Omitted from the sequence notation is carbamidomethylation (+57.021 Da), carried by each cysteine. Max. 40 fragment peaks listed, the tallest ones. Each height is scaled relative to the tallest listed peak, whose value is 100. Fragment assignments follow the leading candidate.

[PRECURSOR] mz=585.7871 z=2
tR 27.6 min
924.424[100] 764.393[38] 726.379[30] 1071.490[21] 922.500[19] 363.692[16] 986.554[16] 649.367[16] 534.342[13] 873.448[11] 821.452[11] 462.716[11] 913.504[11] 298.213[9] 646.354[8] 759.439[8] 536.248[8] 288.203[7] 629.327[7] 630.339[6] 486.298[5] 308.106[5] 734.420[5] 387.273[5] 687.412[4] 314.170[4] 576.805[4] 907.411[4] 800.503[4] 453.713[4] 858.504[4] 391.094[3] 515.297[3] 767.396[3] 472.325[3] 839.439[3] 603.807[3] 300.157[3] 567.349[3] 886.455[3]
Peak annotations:
- y_2+ +LR, 288.203
- y_3+ +V, 387.273
- y_4+ +F, 534.342
- y_5+ +D, 649.367
- y_6+ +D, 764.393
- y_7+ +C, 924.424
- y_7++, 462.716
- y_8+ +F, 1071.490
- y_8++, 536.248
- y_7-H2O++, 453.713
- FC internal, 308.106
- CDD internal, 391.094
Putative IDs:
* VFCDDFVLR, high
Modifications: only the fixed ones
Formula: C53H79N13O15S
Calculated monoisotopic mass: 1169.5539 Da
Explained intensity: 52%
Cleavages seen: 7 of 8
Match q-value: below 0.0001
Protein match: DUF262 domain-containing protein (MXAN_0599, Q1DEQ6)
Location: 13-21
Organism: Myxococcus xanthus
Stretches of unproven order: L8-R9
Another precursor seems to contribute: LAEVLTEALGR (2+, m/z 586.34): b_3+ 314.170, y_6+ 646.354, y_7+ 759.439, y_8+ 858.504

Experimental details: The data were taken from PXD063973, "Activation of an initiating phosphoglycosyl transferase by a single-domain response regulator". Sample: Myxococcus xanthus DK 1622. Sample details: strain: DK1622 background; material: cells. Digestion protease: trypsin. Instrument: Orbitrap Exploris 480 (fragmentation by HCD).